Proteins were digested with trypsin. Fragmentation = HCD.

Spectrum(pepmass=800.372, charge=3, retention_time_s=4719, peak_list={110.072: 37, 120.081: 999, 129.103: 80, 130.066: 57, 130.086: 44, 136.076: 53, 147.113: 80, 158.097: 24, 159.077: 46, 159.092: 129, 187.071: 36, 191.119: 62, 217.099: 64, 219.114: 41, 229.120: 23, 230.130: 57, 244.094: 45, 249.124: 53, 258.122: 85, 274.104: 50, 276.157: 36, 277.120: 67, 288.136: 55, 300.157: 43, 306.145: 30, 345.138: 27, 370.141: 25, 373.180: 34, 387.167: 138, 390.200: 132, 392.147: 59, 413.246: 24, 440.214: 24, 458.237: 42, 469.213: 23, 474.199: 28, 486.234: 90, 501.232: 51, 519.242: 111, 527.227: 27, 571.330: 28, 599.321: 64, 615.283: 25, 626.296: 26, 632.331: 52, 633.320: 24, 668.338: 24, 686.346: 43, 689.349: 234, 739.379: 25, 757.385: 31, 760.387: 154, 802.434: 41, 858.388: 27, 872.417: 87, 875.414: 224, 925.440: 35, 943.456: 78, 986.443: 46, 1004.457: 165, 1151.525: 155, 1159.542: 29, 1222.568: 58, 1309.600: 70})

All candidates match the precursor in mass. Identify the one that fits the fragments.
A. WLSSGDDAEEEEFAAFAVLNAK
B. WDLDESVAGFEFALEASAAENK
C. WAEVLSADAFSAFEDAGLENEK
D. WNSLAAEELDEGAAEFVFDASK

Answer: C

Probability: 0.99
Peak identities: 120.081: imm(F) | 689.349: y6 | 875.414: y8 | 1004.457: y9 | 1151.525: y10 | 760.387: y7 | 387.167: b3 | 390.200: y3 | 159.092: imm(W) | 519.242: y4 | 486.234: b4 | 872.417: b8 | 258.122: b2 | 129.103: y1-H2O | 147.113: y1 | 943.456: b9 | 1309.600: y12 | 277.120: int(FE) | 599.321: b5 | 191.119: int(AF-CO) | 392.147: int(FED) | 1222.568: y11 | 230.130: a2 | 288.136: int(AFS-H2O) | 249.124: int(FE-CO) | 632.331: y5 | 501.232: y4-H2O | 274.104: int(SAD) | 986.443: y9-H2O | 159.077: int(SA) | 244.094: int(EN) | 130.086: y1-NH3 | 300.157: int(AEV) | 219.114: int(AF) | 276.157: y2 | 187.071: int(AD) | 925.440: b9-H2O | 757.385: b7 | 306.145: int(AFS) | 1159.542: b11-H2O | 571.330: a5 | 858.388: y8-NH3 | 739.379: b7-H2O | 668.338: b6-H2O | 229.120: int(EV)